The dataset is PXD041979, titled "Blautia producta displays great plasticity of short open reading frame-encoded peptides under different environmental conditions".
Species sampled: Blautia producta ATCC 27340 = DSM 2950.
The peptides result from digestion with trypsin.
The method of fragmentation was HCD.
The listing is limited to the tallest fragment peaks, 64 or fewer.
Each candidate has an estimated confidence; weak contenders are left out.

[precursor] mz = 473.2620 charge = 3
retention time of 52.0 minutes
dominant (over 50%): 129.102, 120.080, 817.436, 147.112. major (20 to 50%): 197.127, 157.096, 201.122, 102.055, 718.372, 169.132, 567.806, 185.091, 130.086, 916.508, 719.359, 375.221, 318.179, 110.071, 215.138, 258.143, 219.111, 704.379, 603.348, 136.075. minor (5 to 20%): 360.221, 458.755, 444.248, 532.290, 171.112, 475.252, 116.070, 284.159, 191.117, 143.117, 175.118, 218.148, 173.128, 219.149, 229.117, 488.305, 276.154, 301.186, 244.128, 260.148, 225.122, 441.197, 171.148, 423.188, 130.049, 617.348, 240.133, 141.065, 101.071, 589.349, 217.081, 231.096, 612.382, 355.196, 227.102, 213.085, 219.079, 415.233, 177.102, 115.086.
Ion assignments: y1 +K (147.112) | y2 +A (218.148) | y4 +AA (360.221) | y5 +D (475.252) | y6 +K (603.348) | y7 +D (718.372) | y8 +V (817.436) | y9 +V (916.508) | y9^2 (458.755) | y10^2 +F (532.290) | y11^2 +A (567.806) | y12^2 +V (617.348) | y13^3 +P (444.248) | b2 +SP (185.091) | b3 +V (284.159) | b4 +A (355.196) | y1-H2O (129.102) | y1-NH3 (130.086) | y2-NH3 (201.122) | a2 (157.096) | int VA-CO (143.117) | int PV-CO (169.132) | int VA (171.112) | int AF-CO (191.117) | int PV (197.127) | int AF (219.111) | int DK (244.128) | int VAF (318.179) | int PVAF (415.233) | imm(F) (120.080)
Matches:
- SPVAFVVDKDAAAK - 99%
Modified residues: none; Calculated monoisotopic mass: 1416.7613 Da; Share of listed intensity explained: 64%; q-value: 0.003; Protein's organism: Blautia producta; Precursor neutral mass: 1416.764 Da; Peptide ends: one end was not made by the enzyme; Order not shown by the fragments: none